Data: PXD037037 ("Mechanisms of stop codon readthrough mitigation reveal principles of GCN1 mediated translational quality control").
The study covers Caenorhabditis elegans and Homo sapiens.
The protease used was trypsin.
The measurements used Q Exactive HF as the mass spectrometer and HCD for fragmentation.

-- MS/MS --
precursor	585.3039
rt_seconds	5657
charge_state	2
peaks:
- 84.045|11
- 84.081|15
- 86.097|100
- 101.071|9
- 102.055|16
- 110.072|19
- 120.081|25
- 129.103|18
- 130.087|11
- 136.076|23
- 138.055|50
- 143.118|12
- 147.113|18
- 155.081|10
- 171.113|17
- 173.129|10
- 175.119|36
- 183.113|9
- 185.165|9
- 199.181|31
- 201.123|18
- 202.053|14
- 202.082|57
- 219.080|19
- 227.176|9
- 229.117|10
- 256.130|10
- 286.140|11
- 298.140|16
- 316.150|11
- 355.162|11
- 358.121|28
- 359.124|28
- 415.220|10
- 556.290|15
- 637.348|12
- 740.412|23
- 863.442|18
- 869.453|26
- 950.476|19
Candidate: SNVEAIAFYR (confidence 99%)
Modified residues: none
Chemical formula: C53H80N14O16
Monoisotopic mass: 1168.5877 Da
Error: +4.8 ppm
Share of listed intensity explained: 41%
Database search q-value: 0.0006
Organism: Caenorhabditis elegans
Residues whose order the peaks leave open: S1-N2, A5-I6, A7-Y9
Explained peaks:
* 86.097 = L/I immonium
* 202.082 = b2
* 175.119 = y1
* 869.453 = y7
* 120.081 = F immonium
* 740.412 = y6
* 136.076 = Y immonium
* 102.055 = E immonium
* 556.290 = y4
* 84.045 = E-18 immonium